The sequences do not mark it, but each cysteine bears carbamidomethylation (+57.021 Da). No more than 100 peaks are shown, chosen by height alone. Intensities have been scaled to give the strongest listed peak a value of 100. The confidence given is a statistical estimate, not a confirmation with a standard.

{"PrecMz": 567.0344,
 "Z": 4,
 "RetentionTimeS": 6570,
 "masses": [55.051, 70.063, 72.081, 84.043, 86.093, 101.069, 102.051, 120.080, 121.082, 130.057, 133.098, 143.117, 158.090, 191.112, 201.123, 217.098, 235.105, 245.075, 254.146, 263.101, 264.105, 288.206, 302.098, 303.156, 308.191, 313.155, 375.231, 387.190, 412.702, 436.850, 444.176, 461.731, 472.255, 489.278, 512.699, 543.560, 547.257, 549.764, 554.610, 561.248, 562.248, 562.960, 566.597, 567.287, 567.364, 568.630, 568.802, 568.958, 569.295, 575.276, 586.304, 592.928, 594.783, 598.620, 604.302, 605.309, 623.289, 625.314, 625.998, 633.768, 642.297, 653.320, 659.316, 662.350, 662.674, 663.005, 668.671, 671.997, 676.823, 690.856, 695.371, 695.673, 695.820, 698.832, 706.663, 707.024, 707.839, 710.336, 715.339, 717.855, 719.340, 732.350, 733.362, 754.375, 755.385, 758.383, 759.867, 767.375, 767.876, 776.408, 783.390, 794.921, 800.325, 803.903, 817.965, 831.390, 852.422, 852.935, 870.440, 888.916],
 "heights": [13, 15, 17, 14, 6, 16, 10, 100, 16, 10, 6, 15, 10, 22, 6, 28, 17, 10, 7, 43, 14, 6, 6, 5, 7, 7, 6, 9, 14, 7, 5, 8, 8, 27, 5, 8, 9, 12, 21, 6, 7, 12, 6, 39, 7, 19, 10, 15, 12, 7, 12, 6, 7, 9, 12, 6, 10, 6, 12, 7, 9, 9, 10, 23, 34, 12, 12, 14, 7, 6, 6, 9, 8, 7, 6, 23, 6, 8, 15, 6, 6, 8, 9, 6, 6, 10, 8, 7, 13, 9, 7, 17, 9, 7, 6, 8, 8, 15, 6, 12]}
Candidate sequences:
1. FDEGLPPILTALEVQDNSIR with a calcium ion in place of two protons (+37.947 Da) (unlocalised)	strong, 90%
From protein: ATP synthase subunit beta (L484_025862, W9R2H6); Position in protein: 99-118; Measured neutral mass: 2264.108 Da
Fragment annotation: y2 288.206; y3 375.231; y4 489.278; y5 604.302; y6 732.350; y11^2 642.297; y12^2 698.832; y13^2 755.385; y14^2 803.903; y15^2 852.422; b2 263.101; b5 562.248; b6 659.316; y1-NH3 158.090; y4-NH3 472.255; y5-H2O 586.304; y6-NH3 715.339; y9-H2O^2 547.257; a2 235.105; int(DEG) 302.098; immonium P 70.063; immonium V 72.081; immonium E-H2O 84.043; immonium L/I 86.093; immonium Q 101.069; immonium F 120.080; immonium F+i 121.082; b2+i 264.105; y5+i 605.309

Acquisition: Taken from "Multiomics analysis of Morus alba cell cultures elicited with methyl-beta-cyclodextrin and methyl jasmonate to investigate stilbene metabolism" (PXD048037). Species of origin: Morus alba. Experimental condition: material: suspension culture cells; extract: total protein, phenol extraction, tryptic digest. Digested with trypsin. Fragmentation by CID; spectra measured on 6550 iFunnel Q-TOF LC/MS.